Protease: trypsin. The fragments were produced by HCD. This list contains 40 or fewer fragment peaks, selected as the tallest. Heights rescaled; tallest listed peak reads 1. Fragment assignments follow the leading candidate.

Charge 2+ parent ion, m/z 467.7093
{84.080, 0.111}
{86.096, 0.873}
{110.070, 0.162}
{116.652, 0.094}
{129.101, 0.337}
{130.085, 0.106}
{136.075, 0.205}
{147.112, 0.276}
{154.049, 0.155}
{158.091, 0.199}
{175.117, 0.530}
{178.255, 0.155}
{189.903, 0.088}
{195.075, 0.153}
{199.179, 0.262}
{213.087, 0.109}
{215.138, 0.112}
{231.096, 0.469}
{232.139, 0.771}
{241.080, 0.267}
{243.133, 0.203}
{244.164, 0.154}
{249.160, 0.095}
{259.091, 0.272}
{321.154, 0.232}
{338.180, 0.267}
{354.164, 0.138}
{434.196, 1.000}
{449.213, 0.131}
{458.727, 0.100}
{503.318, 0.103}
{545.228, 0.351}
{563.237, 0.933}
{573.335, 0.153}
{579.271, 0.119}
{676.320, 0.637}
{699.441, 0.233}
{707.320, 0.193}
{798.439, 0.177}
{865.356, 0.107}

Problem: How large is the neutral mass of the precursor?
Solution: (m/z − 1.00728) × 2 = 933.404 Da.

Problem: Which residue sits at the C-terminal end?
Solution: R, that is, arginine.

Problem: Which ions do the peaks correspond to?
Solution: [(175.117, "y1"), (232.139, "y2"), (434.196, "y4"), (563.237, "y5"), (676.320, "y6"), (259.091, "b2"), (158.091, "y1-NH3"), (545.228, "y5-H2O"), (241.080, "b2-H2O"), (354.164, "b3-H2O"), (231.096, "a2"), (215.138, "internal EL-CO"), (243.133, "internal EL"), (86.096, "immonium L/I")]

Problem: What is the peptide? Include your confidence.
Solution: EELESDGR
Estimated confidence: almost certain, 99%

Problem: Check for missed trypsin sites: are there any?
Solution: No missed sites.

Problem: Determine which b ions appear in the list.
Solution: b2.